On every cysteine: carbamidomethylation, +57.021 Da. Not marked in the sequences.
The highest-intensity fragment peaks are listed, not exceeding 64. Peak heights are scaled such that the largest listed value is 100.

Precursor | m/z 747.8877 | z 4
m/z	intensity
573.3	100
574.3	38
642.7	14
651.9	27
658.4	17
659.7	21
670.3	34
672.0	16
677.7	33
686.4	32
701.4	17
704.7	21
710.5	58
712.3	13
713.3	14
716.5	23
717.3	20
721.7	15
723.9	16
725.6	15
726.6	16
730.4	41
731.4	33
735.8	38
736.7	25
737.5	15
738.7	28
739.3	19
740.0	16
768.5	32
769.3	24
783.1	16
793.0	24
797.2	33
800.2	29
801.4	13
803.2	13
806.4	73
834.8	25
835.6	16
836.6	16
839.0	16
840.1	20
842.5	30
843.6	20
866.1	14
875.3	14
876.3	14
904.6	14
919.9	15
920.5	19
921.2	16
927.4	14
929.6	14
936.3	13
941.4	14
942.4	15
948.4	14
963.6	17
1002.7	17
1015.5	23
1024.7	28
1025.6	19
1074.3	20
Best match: LSTGAIEEAIM(ox)TSEDIAEVAVVGIPDTLK (good)
Modifications: oxidation on M11 | Mass error: -1.5 ppm | Explained intensity: 22% | Backbone bonds with an ion: 7 of 28 | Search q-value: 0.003 | Measured neutral mass: 2987.522 Da | Order taken from the database: L1-I10, M11-E14, I16-A20, V22-G23, P25-K29
Fragment annotation: 573.3 y5 | 574.3 y5 iso1 | 686.4 y6 | 725.6 b14^2 | 783.1 b15^2 | 842.5 y8 | 843.6 y8 iso1 | 941.4 y9 | 1002.7 y19^2 | 1024.7 b20^2 | 1074.3 b21^2

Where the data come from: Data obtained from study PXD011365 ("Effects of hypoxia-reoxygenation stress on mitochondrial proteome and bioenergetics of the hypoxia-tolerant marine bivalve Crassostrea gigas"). The sample under study is from Magallana gigas. Sample conditions: material: gill mitochondria; extract: phosphoprotein-enriched mitochondrial proteins. Cleaved with trypsin. The fragment scans are low resolution (about ±0.5 m/z).